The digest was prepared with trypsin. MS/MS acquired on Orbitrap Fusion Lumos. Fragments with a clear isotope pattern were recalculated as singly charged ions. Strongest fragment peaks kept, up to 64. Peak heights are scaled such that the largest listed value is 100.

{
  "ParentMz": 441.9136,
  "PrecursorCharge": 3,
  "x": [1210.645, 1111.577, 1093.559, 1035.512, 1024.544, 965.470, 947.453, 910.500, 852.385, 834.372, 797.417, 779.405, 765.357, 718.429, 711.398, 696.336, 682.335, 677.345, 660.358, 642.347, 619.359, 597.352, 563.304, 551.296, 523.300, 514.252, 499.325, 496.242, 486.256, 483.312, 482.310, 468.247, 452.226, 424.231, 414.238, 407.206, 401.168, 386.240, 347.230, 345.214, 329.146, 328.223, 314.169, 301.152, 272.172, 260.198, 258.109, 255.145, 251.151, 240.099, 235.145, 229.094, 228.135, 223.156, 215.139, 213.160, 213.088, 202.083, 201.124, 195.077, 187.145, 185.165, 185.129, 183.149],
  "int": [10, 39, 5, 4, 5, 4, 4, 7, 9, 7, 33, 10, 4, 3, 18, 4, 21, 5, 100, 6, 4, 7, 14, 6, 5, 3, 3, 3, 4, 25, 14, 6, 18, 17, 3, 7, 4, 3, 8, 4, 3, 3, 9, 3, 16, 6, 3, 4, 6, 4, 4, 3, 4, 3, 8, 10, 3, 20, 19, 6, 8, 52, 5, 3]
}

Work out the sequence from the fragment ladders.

With a charge of 3+, the precursor at m/z 441.9136 amounts to 1322.719 Da as a neutral molecule.

Series: y; read from: C-terminus; start: water plus a proton (19.018):
y2 260.198: +241.180 = a mass that would fit K + L/I
y3 347.230: +87.032 = S
y5 563.304: +216.074 = a mass that would fit C + L/I, or D + T, or E + S
y6 660.358: +97.054 = P
y7 797.417: +137.059 = H
y8 910.500: +113.083 = L/I
y9 1024.544: +114.044 = N
y10 1111.577: +87.033 = S
y11 1210.645: +99.068 = V
Last y ion to MH+: 113.08 = L/I

b fragments, read from the N-terminus, starting with one proton (1.007):
b2 213.160: +212.153 = a mass that would fit L/I + V
b4 414.238: +201.078 = a mass that would fit N + S

These steps get as far as LVSNLHP[gap 216.074]S[gap 241.180], leaving the gaps open. Leu and Ile weigh the same, so both are written L.

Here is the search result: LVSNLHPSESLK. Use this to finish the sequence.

SE accounts for the 216.074 gap (calc. 216.075).
LK accounts for the 241.180 gap (calc. 241.179).
Total: 1322.719 Da calculated, 1322.719 Da from the precursor.

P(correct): 99%
Fragment matches: {"185.165": "a2", "201.124": "internal SL", "202.083": "internal SN", "213.160": "b2", "223.156": "internal LH-CO", "228.135": "internal NL", "251.151": "internal LH", "260.198": "y2", "301.152": "internal VSN", "347.230": "y3", "386.240": "a4", "401.168": "internal PSES", "414.238": "b4", "452.226": "internal SNLH", "514.252": "internal PSESL", "563.304": "y5", "642.347": "y6-H2O", "660.358": "y6", "779.405": "y7-H2O", "797.417": "y7", "910.500": "y8", "1024.544": "y9", "1093.559": "y10-H2O", "1111.577": "y10", "1210.645": "y11"}